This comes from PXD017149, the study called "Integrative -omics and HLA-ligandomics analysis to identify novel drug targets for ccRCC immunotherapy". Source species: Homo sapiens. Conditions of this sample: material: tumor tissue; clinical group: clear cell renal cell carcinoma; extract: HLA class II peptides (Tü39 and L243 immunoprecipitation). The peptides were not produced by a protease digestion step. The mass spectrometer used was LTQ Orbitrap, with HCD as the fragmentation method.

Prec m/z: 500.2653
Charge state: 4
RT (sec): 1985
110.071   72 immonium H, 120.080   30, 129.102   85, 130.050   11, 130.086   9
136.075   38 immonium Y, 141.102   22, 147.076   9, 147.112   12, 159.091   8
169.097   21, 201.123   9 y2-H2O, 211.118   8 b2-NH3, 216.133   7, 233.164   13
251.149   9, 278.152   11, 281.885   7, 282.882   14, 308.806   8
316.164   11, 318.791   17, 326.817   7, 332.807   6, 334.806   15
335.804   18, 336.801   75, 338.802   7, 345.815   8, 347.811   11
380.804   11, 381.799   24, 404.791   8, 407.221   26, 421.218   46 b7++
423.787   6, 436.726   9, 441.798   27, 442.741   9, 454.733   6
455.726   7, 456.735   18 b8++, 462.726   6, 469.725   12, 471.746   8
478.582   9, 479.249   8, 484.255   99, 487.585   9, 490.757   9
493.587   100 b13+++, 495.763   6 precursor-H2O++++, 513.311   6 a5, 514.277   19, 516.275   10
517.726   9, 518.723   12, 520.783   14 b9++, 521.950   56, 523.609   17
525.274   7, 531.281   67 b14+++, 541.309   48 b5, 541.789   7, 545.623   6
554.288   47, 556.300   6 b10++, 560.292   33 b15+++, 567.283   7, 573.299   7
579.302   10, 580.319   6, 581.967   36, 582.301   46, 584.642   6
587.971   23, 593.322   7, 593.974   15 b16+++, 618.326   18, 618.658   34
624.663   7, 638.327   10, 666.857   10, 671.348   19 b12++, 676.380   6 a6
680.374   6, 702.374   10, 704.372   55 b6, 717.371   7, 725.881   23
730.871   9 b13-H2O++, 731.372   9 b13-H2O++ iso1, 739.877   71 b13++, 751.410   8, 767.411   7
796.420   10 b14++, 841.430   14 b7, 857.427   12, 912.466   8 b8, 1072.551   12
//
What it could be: {"ARLAEYHAKATEHLSTLS": "secure, 99%"}
Mods: none
Molecular formula: C87H140N26O28
Intensity explained: 36%
Cleavages seen: 11 of 17
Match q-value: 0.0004
Species: Homo sapiens